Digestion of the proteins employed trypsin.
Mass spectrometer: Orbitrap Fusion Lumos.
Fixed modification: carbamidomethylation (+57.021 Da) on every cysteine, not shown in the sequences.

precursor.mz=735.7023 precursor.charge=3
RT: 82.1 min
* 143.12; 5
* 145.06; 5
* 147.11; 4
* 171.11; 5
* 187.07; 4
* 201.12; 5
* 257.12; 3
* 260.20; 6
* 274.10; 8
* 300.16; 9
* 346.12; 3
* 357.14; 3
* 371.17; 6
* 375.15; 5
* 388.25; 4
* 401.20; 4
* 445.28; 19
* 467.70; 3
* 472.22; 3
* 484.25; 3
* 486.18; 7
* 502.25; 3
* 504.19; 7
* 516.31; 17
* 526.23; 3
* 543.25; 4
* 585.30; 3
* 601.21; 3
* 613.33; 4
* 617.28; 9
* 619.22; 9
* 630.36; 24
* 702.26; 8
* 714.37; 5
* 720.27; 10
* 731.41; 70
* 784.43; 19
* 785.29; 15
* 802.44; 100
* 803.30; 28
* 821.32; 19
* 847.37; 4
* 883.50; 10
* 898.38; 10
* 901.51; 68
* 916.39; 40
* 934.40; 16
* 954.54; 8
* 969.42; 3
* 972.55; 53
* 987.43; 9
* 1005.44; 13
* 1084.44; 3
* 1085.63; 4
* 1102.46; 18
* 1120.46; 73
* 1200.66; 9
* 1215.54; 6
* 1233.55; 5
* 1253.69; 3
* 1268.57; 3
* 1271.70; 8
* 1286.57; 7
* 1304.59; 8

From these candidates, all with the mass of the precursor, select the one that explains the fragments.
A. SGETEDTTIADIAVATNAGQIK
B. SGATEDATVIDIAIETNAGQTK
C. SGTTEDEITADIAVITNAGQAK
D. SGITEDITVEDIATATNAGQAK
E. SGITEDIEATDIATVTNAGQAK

A fits best.

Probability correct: 0.99
Fragment matches:
143.12	int AV-CO
145.06	b2
147.11	y1
171.11	int AV
187.07	int GE
257.12	int AGQ
260.20	y2
274.10	b3
300.16	int IAD
346.12	int TED
357.14	b4-H2O
371.17	int NAGQ
375.15	b4
388.25	y3
401.20	int TIAD
445.28	y4
486.18	b5-H2O
504.19	b5
516.31	y5
601.21	b6-H2O
613.33	y6-NH3
619.22	b6
630.36	y6
702.26	b7-H2O
720.27	b7
731.41	y7
784.43	y8-H2O
802.44	y8
803.30	b8-H2O
821.32	b8
883.50	y9-H2O
901.51	y9
916.39	b9-H2O
934.40	b9
954.54	y10-H2O
972.55	y10
987.43	b10-H2O
1005.44	b10
1085.63	y11
1102.46	b11-H2O
1120.46	b11
1200.66	y12
1215.54	b12-H2O
1233.55	b12
1253.69	y13-H2O
1271.70	y13
1286.57	b13-H2O
1304.59	b13